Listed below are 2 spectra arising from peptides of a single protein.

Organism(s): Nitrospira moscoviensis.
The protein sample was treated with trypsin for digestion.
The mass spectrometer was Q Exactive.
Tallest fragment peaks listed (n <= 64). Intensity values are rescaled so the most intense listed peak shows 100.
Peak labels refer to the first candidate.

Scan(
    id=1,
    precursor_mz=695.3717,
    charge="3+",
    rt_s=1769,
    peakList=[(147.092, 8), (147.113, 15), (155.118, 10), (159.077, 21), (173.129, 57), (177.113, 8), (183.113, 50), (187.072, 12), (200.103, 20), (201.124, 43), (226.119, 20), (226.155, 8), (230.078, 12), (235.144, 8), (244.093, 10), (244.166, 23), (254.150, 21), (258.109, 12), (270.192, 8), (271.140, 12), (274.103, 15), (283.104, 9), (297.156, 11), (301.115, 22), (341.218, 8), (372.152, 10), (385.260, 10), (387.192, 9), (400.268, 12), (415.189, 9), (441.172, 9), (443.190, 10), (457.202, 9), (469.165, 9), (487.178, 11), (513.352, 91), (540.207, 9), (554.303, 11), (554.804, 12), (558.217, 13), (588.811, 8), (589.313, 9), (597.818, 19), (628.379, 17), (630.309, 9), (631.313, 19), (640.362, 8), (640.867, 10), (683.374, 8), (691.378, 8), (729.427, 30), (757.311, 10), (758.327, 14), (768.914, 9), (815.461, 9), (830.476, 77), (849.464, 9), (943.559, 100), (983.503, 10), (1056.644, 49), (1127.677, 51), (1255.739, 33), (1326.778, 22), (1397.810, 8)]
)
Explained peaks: [(147.113, "y1 +K"), (244.166, "y2 +P"), (400.268, "y3 +R"), (513.352, "y4 +L"), (628.379, "y5 +D"), (729.427, "y6 +T"), (830.476, "y7 +T"), (943.559, "y8 +L"), (1056.644, "y9 +I"), (1127.677, "y10 +A"), (1255.739, "y11 +Q"), (1326.778, "y12 +A"), (1397.810, "y13 +A"), (849.464, "y17++"), (201.124, "b2 +LS"), (387.192, "b4 +AD"), (758.327, "b9"), (226.155, "y2-H2O"), (183.113, "b2-H2O"), (254.150, "b3-H2O"), (173.129, "a2"), (159.077, "internal SA"), (187.072, "internal AD"), (200.103, "internal AQ"), (230.078, "internal DGG"), (244.093, "internal ADG"), (258.109, "internal ADA"), (270.192, "internal LR"), (271.140, "internal AAQ"), (274.103, "internal SAD"), (301.115, "internal ADGG")]
Best hit: LSADGGADAAQAILTTDLRPK
ID confidence: very high, 99%

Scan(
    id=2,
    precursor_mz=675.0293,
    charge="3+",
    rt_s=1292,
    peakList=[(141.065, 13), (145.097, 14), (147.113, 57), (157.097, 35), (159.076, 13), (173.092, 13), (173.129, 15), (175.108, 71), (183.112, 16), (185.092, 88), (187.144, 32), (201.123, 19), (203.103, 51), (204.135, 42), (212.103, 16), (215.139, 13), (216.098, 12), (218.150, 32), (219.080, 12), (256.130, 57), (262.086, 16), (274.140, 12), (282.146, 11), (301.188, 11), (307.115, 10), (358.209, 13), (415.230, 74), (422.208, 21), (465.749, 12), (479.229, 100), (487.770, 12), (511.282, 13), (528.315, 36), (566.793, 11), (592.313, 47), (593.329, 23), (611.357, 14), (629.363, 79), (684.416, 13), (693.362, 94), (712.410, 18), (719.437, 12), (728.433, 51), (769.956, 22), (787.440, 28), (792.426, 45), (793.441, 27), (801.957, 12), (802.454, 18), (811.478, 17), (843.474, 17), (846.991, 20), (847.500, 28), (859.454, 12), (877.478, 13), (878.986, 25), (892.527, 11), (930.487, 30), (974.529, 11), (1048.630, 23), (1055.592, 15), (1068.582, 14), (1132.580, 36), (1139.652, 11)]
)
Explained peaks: [(147.113, "y1 +K"), (218.150, "y2 +A"), (422.208, "y4 +GM[+15.9949]"), (479.229, "y5 +G"), (592.313, "y6 +I"), (693.362, "y7 +T"), (792.426, "y8 +V"), (801.957, "y16++"), (203.103, "b2 +TT"), (274.140, "b3 +A"), (1132.580, "b11"), (566.793, "b11++"), (201.123, "y2-NH3"), (301.188, "y3-CH4SO"), (358.209, "y4-CH4SO"), (415.230, "y5-CH4SO"), (528.315, "y6-CH4SO"), (629.363, "y7-CH4SO"), (728.433, "y8-CH4SO"), (769.956, "y16-CH4SO++"), (793.441, "y16-NH3++"), (185.092, "b2-H2O"), (256.130, "b3-H2O"), (1068.582, "b11-CH4SO"), (175.108, "a2"), (145.097, "internal TA-CO"), (173.092, "internal TA"), (187.144, "internal TI-CO"), (215.139, "internal TI"), (219.080, "internal AM[+15.9949]"), (262.086, "internal GGM[+15.9949]"), (802.454, "y16++ M+1")]
Best hit: TTAM[+15.9949]TVRIGGQVVTIGGM[+15.9949]AK
ID confidence: very high, 99%

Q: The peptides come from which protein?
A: Arginine biosynthesis bifunctional protein ArgJ (argJ, A0A0K2GBD1).

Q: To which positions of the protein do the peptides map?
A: LSADGGADAAQAILTTDLRPK (136-156), TTAMTVRIGGQVVTIGGMAK (157-176).

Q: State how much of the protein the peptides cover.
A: Coverage 10% (41/401 residues).